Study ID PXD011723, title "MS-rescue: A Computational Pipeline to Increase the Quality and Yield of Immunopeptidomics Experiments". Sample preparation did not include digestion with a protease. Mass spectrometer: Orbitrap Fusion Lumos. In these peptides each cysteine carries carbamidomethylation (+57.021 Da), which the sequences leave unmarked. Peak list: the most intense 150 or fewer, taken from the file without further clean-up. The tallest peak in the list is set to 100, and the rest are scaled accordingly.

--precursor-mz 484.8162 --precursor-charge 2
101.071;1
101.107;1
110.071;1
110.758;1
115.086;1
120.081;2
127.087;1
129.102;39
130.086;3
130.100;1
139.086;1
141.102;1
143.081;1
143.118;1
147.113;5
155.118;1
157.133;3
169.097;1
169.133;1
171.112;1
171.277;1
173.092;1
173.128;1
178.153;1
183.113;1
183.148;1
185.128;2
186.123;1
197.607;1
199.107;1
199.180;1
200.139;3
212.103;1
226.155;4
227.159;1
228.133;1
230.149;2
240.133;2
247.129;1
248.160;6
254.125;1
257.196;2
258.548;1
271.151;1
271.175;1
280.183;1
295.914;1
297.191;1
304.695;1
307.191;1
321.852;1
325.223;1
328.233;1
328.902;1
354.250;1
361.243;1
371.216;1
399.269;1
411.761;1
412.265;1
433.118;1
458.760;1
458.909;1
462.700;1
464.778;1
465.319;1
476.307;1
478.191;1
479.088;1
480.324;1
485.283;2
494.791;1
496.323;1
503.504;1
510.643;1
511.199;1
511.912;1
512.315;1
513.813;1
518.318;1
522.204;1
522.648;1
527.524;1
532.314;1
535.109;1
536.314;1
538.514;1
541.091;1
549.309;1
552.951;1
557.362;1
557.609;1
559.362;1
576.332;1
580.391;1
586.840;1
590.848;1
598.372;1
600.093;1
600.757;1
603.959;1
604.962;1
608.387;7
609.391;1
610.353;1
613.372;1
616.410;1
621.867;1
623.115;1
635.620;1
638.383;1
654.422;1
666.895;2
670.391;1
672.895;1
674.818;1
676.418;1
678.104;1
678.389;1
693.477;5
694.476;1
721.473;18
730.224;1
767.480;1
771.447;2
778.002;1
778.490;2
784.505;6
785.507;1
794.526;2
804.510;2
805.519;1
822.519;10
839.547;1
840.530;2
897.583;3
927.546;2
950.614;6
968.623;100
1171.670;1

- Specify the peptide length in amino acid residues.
  Residue count: 9.

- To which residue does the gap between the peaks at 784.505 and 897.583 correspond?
  Measured gap 113.078 versus residue mass 113.084: a match to leucine or isoleucine (L/I).

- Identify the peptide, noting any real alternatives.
  ALARPVLTK - confident

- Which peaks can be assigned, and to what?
  immonium K (101.11) | y1-H2O (129.10) | y1-NH3 (130.09) | y1 (147.11) | a2 (157.13) | b2 (185.13) | y2-H2O (230.15) | y2 (248.16) | b6++ (304.70) | y3 (361.24) | b8++ (411.76) | b4 (412.27) | precursor-NH3++ (476.31) | y5 (557.36) | a6 (580.39) | b6 (608.39) | b6 13C (609.39) | a7 (693.48) | a7 13C (694.48) | b7 (721.47) | y7-NH3 (767.48) | y7 (784.51) | y7 13C (785.51) | a8 (794.53) | b8-H2O (804.51) | b8-H2O 13C (805.52) | b8 (822.52) | y8 (897.58) | precursor (968.62)

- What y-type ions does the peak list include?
  y1, y2, y3, y5, y7 and y8.

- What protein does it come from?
  Chromatin target of PRMT1 protein (CHTOP, Q9Y3Y2), residues 205 to 213.

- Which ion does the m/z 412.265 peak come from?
  m/z 412.265 is b4: the first 4 residues (ALAR), charge 1+.

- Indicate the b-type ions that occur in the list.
  b2, b4, b6, b7 and b8.